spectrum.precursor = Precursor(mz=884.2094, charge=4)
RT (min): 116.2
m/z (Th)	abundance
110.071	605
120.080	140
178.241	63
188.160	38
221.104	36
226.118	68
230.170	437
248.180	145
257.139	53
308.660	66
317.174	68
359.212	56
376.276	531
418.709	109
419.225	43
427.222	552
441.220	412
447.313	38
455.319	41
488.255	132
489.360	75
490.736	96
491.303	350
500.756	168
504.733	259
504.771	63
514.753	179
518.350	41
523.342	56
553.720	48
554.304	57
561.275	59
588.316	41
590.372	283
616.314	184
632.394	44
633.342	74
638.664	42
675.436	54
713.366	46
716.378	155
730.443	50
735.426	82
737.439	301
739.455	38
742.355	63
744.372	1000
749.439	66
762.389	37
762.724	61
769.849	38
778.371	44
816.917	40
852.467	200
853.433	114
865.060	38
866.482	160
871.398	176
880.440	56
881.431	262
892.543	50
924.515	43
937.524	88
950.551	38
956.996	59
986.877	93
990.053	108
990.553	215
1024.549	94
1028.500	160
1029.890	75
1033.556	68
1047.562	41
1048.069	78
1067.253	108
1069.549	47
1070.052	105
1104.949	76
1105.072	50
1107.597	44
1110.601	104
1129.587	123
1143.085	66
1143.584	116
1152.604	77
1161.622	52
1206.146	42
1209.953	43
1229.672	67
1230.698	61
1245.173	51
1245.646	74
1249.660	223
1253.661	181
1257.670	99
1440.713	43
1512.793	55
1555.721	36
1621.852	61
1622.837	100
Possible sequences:
1. [+229.1629]-Q[+0.9840]EQQHFPSLDDK[+229.1629]PQFPGASAEFVDK[+229.1629] - 99%
Modifications: a TMT 6/10/11-plex tag on the N-terminus, deamidation on Q1, a TMT 6/10/11-plex tag on K12 and a TMT 6/10/11-plex tag on K25
Formula: C151[13C]12H244N35[15N]3O49
Precursor error: +0.1 ppm
Backbone bonds with an ion: 21 of 24
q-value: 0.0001
Species: Felis catus
Neutral mass: 3532.808 Da
Annotation: 110.071 H immonium, 120.080 F immonium, 226.118 int. PQ, 230.170 intact tag, 359.212 b1, 376.276 y1, 441.220 b5^2, 455.319 int. K[+229.1629]P, 488.255 b2, 491.303 y2, 514.753 b6^2, 588.316 a3, 590.372 y3, 616.314 b3, 713.366 b14^3, 716.378 a4, 730.443 int. K[+229.1629]PQF, 737.439 y4, 744.372 b4, 762.389 b15^3, 762.724 b15^3 isotope, 769.849 b11-17^2, 778.371 b11^2, 853.433 a5, 866.482 y5, 881.431 b5, 937.524 y6, 956.996 b12^2, 990.053 y14^2, 990.553 y14^2 isotope, 1024.549 y7, 1028.500 b6, 1047.562 y15^2, 1048.069 y15^2 isotope, 1069.549 b14^2, 1070.052 b14^2 isotope, 1105.072 y16^2, 1143.085 b15^2, 1143.584 b15^2 isotope, 1152.604 y9, 1161.622 y17^2, 1249.660 y10, 1253.661 y19^2, 1555.721 b11, 1621.852 y13

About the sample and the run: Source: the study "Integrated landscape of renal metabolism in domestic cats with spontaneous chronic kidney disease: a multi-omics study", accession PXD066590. In terms of species, the sample is from Felis catus. Recorded for this sample: material: kidney medulla. For digestion, trypsin was used. Source instrument: Orbitrap Fusion Lumos.